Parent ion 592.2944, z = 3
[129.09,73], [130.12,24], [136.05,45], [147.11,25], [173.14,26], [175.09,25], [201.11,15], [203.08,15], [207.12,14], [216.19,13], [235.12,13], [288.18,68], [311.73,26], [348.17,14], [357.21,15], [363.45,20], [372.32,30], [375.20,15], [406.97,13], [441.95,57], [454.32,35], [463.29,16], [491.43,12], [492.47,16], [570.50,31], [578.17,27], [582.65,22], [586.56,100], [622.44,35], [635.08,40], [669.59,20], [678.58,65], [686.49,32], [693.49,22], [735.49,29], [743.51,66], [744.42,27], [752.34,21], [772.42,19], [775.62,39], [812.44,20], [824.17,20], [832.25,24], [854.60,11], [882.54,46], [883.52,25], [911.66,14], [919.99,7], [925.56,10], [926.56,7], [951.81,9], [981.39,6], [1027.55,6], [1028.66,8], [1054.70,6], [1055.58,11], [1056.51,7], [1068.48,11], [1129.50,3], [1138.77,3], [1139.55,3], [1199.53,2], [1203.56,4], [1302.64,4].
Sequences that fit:
  QGSFSEDVISHKGDLR: very high
PTMs: none
Chemical formula: C75H119N23O27
Monoisotopic mass: 1773.8646 Da
Backbone bonds with an ion: 10 of 15
Organism: Mus musculus
Precursor neutral mass: 1773.861 Da
Order not fixed by the main ion series: G2-S3, D7-V8, H11-D14
Fragment matches: 586.56 = parent-18(3+); 288.18 = y(2); 678.58 = y(12)(2+); 635.08 = y(11)(2+); 570.50 = y(10)(2+); 735.49 = b(14)-18(2+); 175.09 = y(1); 832.25 = b(8)-18; 752.34 = y(13)(2+); 363.45 = y(6)(2+); 812.44 = y(7); 824.17 = y(15)(2+); 463.29 = y(8)(2+); 406.97 = y(7)(2+); 925.56 = y(8); 926.56 = y(8) M+1; 1139.55 = y(10)

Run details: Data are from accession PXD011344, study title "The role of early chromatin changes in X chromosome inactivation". Source organism: Mus musculus. The sample: strain: TX1072 female embryonic stem cell line or derived clone; material: embryonic stem cell nuclear extract; extract: anti-FLAG immunoprecipitation, on-bead digest. Proteins were proteolysed with trypsin. Mass spectrometer Orbitrap Fusion, fragmentation HCD. The fragment scans are low resolution (about ±0.5 m/z).